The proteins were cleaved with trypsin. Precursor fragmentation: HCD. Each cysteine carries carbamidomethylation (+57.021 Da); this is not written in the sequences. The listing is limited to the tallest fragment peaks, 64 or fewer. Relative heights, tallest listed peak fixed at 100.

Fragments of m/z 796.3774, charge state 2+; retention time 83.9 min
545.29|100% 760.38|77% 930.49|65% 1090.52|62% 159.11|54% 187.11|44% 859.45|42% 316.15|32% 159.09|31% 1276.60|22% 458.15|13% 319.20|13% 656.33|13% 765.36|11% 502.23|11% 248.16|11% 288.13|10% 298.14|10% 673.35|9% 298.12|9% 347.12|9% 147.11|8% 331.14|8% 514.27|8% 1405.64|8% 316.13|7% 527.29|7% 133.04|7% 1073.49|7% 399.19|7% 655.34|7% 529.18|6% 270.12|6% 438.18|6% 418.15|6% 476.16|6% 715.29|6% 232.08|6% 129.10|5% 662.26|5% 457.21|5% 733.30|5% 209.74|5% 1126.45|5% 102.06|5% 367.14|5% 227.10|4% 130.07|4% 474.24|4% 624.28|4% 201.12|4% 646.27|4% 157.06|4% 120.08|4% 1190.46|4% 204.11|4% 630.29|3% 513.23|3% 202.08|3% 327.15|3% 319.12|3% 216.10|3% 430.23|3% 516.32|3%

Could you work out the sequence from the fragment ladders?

The 2+ precursor ion, m/z 796.3774, has neutral mass 1590.740 Da.

y series (read from the C-terminus; start 19.018, water plus a proton):
y1 147.11: +128.09 = K
y2 248.16: +101.05 = T
y3 319.20: +71.04 = A
y5 545.29: +226.09 = a gap that may be E + P (this step gives no order)
y6 673.35: +128.06 = Q
y7 760.38: +87.03 = S
y8 859.45: +99.07 = V
y9 930.49: +71.04 = A
y10 1090.52: +160.03 = C(+57.02)
y11 1276.60: +186.08 = W
y12 1405.64: +129.04 = a mass that would fit E
Going from the last y ion to the whole peptide (MH+): 186.11 = a gap that may be S + V (this step gives no order)

b series, N-terminal residue first, counted from a proton (1.007):
b2 187.11: +186.10 = a gap that may be S + V (this step gives no order)
b3 316.15: +129.04 = a mass that would fit E
b4 502.23: +186.08 = W
b5 662.26: +160.03 = C(+57.02)
b6 733.30: +71.04 = A

These steps get as far as [gap 186.10][gap 129.04]WCAVSQ[gap 226.09]ATK, leaving the gaps open.

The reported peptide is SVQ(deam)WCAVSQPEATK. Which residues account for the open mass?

SV weighs 186.100, for the gap of 186.10.
Q(deam) weighs 129.043, for the gap of 129.04.
PE weighs 226.095, for the gap of 226.09.
The whole peptide comes to 1590.735 Da, against 1590.740 measured.

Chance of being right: 99%
Peak identities: 102.06 = immonium E; 129.10 = y1-H2O; 133.04 = immonium C(cam); 147.11 = y1; 159.09 = immonium W; 159.11 = a2; 187.11 = b2; 216.10 = int. SQ; 227.10 = int. PE; 232.08 = int. CA; 248.16 = y2; 288.13 = int. Q(deam)W-CO; 298.14 = b3-H2O; 316.13 = int. Q(deam)W; 316.15 = b3; 319.12 = int. WC-CO; 319.20 = y3; 331.14 = int. CAV; 347.12 = int. WC; 399.19 = int. PEAT; 418.15 = int. WCA; 430.23 = y8^2; 474.24 = a4; 476.16 = int. Q(deam)WC; 502.23 = b4; 527.29 = y5-H2O; 545.29 = y5; 630.29 = y11-NH3^2; 655.34 = y6-H2O; 656.33 = y6-NH3; 662.26 = b5; 673.35 = y6; 715.29 = b6-H2O; 733.30 = b6; 760.38 = y7; 859.45 = y8; 930.49 = y9; 1073.49 = y10-NH3; 1090.52 = y10; 1276.60 = y11; 1405.64 = y12